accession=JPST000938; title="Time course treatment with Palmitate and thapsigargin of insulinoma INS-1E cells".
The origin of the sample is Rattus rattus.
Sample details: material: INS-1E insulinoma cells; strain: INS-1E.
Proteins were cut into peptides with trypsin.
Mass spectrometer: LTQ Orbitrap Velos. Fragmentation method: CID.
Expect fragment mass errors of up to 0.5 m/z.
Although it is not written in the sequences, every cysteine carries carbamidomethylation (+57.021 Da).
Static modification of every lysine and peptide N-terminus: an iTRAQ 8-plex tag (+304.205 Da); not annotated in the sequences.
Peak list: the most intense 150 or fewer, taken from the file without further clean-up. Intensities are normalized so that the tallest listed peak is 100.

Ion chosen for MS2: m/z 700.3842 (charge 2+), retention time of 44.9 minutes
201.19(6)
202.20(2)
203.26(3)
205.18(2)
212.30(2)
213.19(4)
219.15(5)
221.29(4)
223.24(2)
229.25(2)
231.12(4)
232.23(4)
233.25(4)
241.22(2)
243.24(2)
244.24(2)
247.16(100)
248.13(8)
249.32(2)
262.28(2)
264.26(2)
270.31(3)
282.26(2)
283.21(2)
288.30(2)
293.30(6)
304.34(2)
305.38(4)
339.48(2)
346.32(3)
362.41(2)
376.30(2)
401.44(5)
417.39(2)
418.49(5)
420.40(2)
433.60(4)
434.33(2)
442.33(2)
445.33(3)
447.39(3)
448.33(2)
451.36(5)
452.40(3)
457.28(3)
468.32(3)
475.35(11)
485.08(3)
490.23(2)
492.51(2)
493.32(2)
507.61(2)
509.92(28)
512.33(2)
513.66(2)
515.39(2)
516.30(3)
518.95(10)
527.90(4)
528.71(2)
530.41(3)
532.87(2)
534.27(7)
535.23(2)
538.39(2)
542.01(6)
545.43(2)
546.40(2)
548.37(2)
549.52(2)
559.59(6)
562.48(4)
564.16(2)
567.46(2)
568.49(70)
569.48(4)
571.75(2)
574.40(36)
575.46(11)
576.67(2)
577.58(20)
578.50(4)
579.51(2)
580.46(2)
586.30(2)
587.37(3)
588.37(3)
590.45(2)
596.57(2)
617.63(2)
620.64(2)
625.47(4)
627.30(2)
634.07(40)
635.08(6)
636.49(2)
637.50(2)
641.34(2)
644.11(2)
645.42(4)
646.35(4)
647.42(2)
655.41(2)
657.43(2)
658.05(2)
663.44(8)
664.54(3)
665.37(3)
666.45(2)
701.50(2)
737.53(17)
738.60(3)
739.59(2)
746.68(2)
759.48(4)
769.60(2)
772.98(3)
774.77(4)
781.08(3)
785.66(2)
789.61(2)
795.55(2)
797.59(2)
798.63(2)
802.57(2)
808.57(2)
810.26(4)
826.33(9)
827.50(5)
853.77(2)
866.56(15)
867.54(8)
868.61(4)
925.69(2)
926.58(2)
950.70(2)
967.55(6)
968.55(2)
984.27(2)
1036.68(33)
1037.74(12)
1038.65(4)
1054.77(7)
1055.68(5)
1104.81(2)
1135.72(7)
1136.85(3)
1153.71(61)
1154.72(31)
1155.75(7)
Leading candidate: GLVYETSVLD [secure, 99%]
Mods: only the fixed ones
Chemical formula: C56[13C]7H102N13[15N]O21
Bonds covered: 7 of 9
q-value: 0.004
Observed mass: 1398.754 Da
Specificity: one end was not made by the enzyme
Order taken from the database: G1-L2, L9-D10
Matched peaks:
- y2+, 247.16
- y3+, 346.32
- a2+, 447.39
- b2-H2O+, 457.28
- b2+, 475.35
- y5-H2O+, 516.30
- y5+, 534.27
- y5+ isotope, 535.23
- a3+, 546.40
- b3+, 574.40
- b3+ isotope, 575.46
- y6+, 663.44
- y6+ isotope, 664.54
- b4+, 737.53
- b4+ isotope, 738.60
- y7+, 826.33
- y7+ isotope, 827.50
- b5+, 866.56
- b5+ isotope, 867.54
- b6+, 967.55
- b6+ isotope, 968.55
- b7-H2O+, 1036.68
- b7-H2O+ isotope, 1037.74
- b8-H2O+, 1135.72
- b8-H2O+ isotope, 1136.85
- b8+, 1153.71
- b8+ isotope, 1154.72